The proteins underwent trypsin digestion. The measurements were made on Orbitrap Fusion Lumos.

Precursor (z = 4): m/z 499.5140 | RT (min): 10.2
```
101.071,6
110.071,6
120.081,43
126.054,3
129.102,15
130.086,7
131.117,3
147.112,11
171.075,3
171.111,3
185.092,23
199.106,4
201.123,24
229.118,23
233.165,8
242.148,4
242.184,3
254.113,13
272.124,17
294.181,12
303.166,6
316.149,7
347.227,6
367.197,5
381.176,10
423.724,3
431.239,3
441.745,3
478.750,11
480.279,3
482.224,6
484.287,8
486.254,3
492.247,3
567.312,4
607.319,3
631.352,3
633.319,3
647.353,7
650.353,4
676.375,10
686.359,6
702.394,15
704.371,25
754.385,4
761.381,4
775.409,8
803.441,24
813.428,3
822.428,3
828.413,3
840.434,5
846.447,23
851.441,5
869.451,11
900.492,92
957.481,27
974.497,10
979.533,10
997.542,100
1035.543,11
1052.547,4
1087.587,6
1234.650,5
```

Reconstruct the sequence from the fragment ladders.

The precursor m/z of 499.5140 at charge 4+ translates to a neutral mass of 1994.027 Da.

The y-ion series, read from the C-terminus, with a start of 19.018 (water plus a proton):
y1 147.112: +128.094 = K
y3 347.227: +200.115 = maybe L/I + S, or T + V; order not shown
y4 484.287: +137.060 = H
y5 647.353: +163.066 = Y
y6 775.409: +128.056 = Q
y7 846.447: +71.038 = A
y8 974.497: +128.050 = Q
y9 1087.587: +113.090 = L/I
y10 1234.650: +147.063 = F
Whole peptide (MH+) minus the last y ion: 760.38 = a gap that this step does not resolve

The b ladder begins at 1.007 (a proton) and is read from the N-terminus:
b2 242.184: +241.177 = maybe K + L/I; order not shown
b4 486.254: +244.070 = maybe D + E, or M(+15.99) + P; order not shown
b5 633.319: +147.065 = F
b6 761.381: +128.062 = Q

These steps get as far as [gap 241.177][gap 244.070]FQFLQAQYH[gap 200.115]K, leaving the gaps open. Mass does not tell L from I, so L stands for either.

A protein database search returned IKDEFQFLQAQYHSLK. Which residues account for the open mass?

- IK: calculated 241.179, observed 241.177
- DE: calculated 244.070, observed 244.070
- SL: calculated 200.116, observed 200.115
Its calculated mass is 1994.026 Da, and the precursor gives 1994.027.

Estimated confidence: secure
Labelled peaks:
* 147.112 = y1 +K
* 347.227 = y3 +SL
* 484.287 = y4 +H
* 647.353 = y5 +Y
* 775.409 = y6 +Q
* 846.447 = y7 +A
* 423.724 = y7^2
* 974.497 = y8 +Q
* 1087.587 = y9 +L
* 1234.650 = y10 +F
* 242.184 = b2 +IK
* 486.254 = b4 +DE
* 633.319 = b5 +F
* 761.381 = b6 +Q
* 129.102 = y1-H2O
* 130.086 = y1-NH3
* 957.481 = y8-NH3
* 478.750 = y8-H2O^2
* 101.071 = immonium Q
* 110.071 = immonium H
* 120.081 = immonium F